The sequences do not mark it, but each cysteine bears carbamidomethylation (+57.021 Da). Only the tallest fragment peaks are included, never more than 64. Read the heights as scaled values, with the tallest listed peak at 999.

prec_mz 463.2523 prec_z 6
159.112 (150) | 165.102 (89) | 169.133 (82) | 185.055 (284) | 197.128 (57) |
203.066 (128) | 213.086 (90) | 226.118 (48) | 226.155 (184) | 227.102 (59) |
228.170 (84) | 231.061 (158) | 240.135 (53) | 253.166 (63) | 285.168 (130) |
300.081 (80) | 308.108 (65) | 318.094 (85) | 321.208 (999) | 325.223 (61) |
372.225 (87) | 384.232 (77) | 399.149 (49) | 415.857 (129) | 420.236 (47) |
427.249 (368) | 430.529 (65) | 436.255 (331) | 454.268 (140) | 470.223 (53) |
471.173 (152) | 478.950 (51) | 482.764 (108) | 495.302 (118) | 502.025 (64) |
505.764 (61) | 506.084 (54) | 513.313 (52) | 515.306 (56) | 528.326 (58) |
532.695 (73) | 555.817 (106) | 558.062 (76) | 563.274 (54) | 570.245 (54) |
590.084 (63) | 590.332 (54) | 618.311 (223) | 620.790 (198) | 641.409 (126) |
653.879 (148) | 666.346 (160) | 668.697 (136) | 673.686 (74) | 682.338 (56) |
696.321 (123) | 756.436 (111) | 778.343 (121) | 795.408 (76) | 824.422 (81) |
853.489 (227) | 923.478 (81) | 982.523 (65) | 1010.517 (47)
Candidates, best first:
1) DDSVKPKPEEDVKPVKEPDIRPQK selected as M+1, probable, 90%
Modified residues: none; Calculated monoisotopic mass: 2772.4658 Da; Bond coverage: 13 of 23; Order taken from the database: V4-K7, P8-E10, P14-V15, K16-E17, P22-K24
Assignments:
159.112 (150) ? | 165.102 (89) ? | 169.133 (82) int. PV-CO | 185.055 (284) ? | 197.128 (57) int. PV |
203.066 (128) a(2) | 213.086 (90) int. PD | 226.118 (48) int. PQ | 226.155 (184) int. KP | 227.102 (59) int. PE |
228.170 (84) int. VK | 231.061 (158) b(2) | 240.135 (53) ? | 253.166 (63) ? | 285.168 (130) y(7)+++ |
300.081 (80) b(3)-H2O | 308.108 (65) ? | 318.094 (85) b(3) | 321.208 (999) y(5)++ | 325.223 (61) int. VKP |
372.225 (87) y(3) | 384.232 (77) ? | 399.149 (49) b(4)-H2O | 415.857 (129) ? | 420.236 (47) ? |
427.249 (368) y(7)++ | 430.529 (65) ? | 436.255 (331) y(11)+++ | 454.268 (140) int. PVKE | 470.223 (53) int. KEPD |
471.173 (152) int. PEED | 478.950 (51) y(12)+++ | 482.764 (108) y(8)-H2O++ | 495.302 (118) int. IRPQ | 502.025 (64) ? |
505.764 (61) ? | 506.084 (54) ? | 513.313 (52) ? | 515.306 (56) ? | 528.326 (58) y(4) |
532.695 (73) ? | 555.817 (106) y(9)++ | 558.062 (76) ? | 563.274 (54) b(10)++ | 570.245 (54) int. PEEDV |
590.084 (63) ? | 590.332 (54) ? | 618.311 (223) ? | 620.790 (198) b(11)++ | 641.409 (126) y(5) |
653.879 (148) y(11)++ | 666.346 (160) int. PVKEPD | 668.697 (136) y(17)+++ | 673.686 (74) ? | 682.338 (56) ? |
696.321 (123) int. PKPEED | 756.436 (111) y(6) | 778.343 (121) ? | 795.408 (76) ? | 824.422 (81) ? |
853.489 (227) y(7) | 923.478 (81) ? | 982.523 (65) ? | 1010.517 (47) ?

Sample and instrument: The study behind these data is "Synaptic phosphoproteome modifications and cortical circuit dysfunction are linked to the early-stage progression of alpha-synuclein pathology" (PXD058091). Sample from Mus musculus. The proteins had been digested by trypsin. For these measurements the instrument was Orbitrap Fusion Lumos and fragmentation was done by HCD.